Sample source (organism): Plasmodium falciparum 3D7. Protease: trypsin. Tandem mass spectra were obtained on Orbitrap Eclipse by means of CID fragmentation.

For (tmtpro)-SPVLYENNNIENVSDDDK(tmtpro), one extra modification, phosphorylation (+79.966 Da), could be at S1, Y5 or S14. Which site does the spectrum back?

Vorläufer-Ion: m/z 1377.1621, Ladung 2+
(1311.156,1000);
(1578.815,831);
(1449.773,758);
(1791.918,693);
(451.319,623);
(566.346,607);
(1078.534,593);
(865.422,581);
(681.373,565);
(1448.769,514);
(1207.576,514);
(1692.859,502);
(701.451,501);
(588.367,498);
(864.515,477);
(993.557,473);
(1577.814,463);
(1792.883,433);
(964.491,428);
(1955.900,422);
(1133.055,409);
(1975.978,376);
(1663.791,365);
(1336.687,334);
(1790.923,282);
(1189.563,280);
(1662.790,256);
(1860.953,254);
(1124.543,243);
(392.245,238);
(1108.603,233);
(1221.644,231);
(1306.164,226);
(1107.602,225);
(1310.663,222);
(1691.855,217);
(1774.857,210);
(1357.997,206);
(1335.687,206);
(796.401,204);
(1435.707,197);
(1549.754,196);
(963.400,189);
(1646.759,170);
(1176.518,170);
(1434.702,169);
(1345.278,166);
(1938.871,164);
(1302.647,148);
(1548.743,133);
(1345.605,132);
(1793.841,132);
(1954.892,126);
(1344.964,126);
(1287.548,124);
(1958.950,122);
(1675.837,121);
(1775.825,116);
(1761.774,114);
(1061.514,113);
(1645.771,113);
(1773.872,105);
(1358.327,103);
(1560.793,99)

The site of modification is S14; the peptide is (tmtpro)-SPVLYENNNIENVS(ph)DDDK(tmtpro). Judged by b5 at 864.515, b6 at 993.557 and b10 at 1448.769, the fit is to S14 and not to Y5. S14 fits b3 at 588.367, b4 at 701.451 and b10 at 1448.769; the alternative, S1, fails to.

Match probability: 99%
Labelled peaks: 392.25 = b1, 451.32 = y1, 566.35 = y2, 588.37 = b3, 681.37 = y3, 701.45 = b4, 796.40 = y4, 864.52 = b5, 865.42 = y5-H3PO4, 963.40 = y5, 964.49 = y6-H3PO4, 993.56 = b6, 1078.53 = y7-H3PO4, 1107.60 = b7, 1108.60 = b7 M+1, 1176.52 = y7, 1207.58 = y8-H3PO4, 1221.64 = b8, 1287.55 = y8-H2O, 1335.69 = b9, 1336.69 = b9 M+1, 1434.70 = y10-H3PO4, 1435.71 = y10-H3PO4 M+1, 1448.77 = b10, 1449.77 = b10 M+1, 1548.74 = y11-H3PO4, 1549.75 = y11-H3PO4 M+1, 1560.79 = b11-NH3, 1577.81 = b11, 1578.82 = b11 M+1, 1662.79 = y12-H3PO4, 1663.79 = y12-H3PO4 M+1, 1691.86 = b12, 1790.92 = b13, 1954.89 = y14-H3PO4